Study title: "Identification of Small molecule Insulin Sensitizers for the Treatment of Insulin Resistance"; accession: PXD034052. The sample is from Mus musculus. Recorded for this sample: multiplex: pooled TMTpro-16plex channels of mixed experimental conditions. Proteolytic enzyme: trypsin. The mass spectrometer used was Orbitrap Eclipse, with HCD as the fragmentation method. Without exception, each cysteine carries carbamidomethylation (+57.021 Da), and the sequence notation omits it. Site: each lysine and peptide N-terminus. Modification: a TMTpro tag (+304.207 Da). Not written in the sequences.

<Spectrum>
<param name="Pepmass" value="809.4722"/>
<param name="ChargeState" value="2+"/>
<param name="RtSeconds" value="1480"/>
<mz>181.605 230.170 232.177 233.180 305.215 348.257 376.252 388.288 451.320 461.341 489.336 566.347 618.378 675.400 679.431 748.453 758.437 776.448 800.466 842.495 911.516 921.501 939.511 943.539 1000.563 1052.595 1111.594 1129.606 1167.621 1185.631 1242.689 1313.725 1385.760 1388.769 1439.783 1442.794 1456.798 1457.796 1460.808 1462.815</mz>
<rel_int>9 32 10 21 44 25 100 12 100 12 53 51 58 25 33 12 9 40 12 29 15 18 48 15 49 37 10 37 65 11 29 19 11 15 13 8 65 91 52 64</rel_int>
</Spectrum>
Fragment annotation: 451.32 (y1), 566.35 (y2), 679.43 (y3), 842.50 (y4), 943.54 (y5), 1000.56 (y6), 1129.61 (y7), 1242.69 (y8), 376.25 (b1), 489.34 (b2), 618.38 (b3), 675.40 (b4), 776.45 (b5), 939.51 (b6), 1052.60 (b7), 1167.62 (b8), 1111.59 (y7-H2O), 758.44 (b5-H2O), 921.50 (b6-H2O), 348.26 (a1), 461.34 (a2), 748.45 (a5), 911.52 (a6), 800.47 (precursor-H2O++), 305.22 (whole tag)
Candidate peptides:
* AIEGTYIDK (confident)
PTMs: only the fixed ones
Elemental formula: C61[13C]14H122N12[15N]4O22
Share of listed intensity explained: 68%
Neutral mass: 1616.930 Da
Residues whose order the peaks leave open: none